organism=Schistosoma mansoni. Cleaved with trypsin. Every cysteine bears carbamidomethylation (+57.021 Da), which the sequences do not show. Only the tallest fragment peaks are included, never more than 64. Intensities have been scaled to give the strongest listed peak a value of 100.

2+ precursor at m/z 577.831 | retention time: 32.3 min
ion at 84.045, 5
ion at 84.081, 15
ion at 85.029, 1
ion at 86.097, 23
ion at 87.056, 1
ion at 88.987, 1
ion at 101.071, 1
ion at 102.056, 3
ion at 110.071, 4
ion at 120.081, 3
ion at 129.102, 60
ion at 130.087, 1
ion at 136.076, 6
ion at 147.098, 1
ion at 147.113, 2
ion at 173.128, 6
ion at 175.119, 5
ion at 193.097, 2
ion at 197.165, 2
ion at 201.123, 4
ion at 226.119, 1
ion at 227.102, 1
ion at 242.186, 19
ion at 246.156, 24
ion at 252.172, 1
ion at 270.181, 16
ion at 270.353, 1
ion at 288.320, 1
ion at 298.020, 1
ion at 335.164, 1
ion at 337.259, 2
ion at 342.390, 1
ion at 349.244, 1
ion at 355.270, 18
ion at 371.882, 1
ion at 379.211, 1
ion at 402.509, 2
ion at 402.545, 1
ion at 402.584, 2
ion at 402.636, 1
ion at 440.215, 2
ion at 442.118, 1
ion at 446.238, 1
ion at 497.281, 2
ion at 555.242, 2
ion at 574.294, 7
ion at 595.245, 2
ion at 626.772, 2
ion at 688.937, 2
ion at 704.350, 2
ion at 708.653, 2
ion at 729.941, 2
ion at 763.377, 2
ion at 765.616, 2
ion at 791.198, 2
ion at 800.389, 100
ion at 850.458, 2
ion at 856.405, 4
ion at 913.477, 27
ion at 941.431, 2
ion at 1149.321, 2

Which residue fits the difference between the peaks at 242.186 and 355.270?
The gap equals 113.084 and corresponds to leucine or isoleucine (L/I), which has a residue mass of 113.084.

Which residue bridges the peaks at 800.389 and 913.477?
The gap comes to 113.088. The residue that fits is leucine or isoleucine (L/I), residue mass 113.084.

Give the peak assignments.
ion	m/z
y1 +R	175.12
y2 +A	246.16
y5 +NVD	574.29
y7 +PE	800.39
y8 +I	913.48
b2 +IK	242.19
b3 +I	355.27
b3-H2O	337.26
int PE	227.10
int PENV	440.22
int PENVD	555.24
Imm-E-H2O	84.05
Imm-K-NH3	84.08
Imm-L/I	86.10
Imm-N	87.06
Imm-E	102.06

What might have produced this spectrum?
* IKIPENVDAR (99%)

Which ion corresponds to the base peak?
It is y7 at m/z 800.389: the last 7 residues (PENVDAR), charge 1+.

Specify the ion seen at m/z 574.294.
The peak at m/z 574.294 is y5: the last 5 residues (NVDAR), charge 1+.